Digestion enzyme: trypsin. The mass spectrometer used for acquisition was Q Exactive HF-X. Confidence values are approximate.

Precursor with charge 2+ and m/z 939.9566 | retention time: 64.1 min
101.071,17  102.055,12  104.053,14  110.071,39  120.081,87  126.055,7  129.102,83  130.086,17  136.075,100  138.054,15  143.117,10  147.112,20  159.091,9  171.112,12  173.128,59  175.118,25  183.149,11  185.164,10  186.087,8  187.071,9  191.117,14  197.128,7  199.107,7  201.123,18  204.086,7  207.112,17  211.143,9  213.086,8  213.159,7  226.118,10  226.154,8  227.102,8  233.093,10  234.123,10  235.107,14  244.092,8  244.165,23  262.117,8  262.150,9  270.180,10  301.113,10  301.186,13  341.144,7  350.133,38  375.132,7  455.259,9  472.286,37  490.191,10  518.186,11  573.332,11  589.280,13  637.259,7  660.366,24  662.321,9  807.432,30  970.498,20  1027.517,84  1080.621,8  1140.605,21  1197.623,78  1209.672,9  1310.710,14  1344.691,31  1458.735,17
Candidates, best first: {"YADANFGLGYFSTPLSR": "99%"}
Modifications: none | Theoretical neutral mass: 1877.8948 Da | Mass error: +2.0 ppm | Matched intensity: 65% | Bond coverage: 14 of 16 | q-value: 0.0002 | Neutral mass: 1877.899 Da | Residues the ladder does not order: Y1-A2, P14-L15
Labelled peaks:
175.118: y1
262.150: y2
472.286: y4
573.332: y5
660.366: y6
807.432: y7
970.498: y8
1027.517: y9
1140.605: y10
1197.623: y11
1344.691: y12
1458.735: y13
235.107: b2
350.133: b3
455.259: y4-NH3
518.186: b5-NH3
207.112: a2
143.117: int(GL-CO)
171.112: int(GL)
173.128: int(LS-CO)
183.149: int(PL-CO)
186.087: int(AN)
187.071: int(AD)
199.107: int(TP)
201.123: int(LS)
211.143: int(PL)
234.123: int(NF-CO)
262.117: int(NF)
301.113: int(DAN)
120.081: immonium F
136.075: immonium Y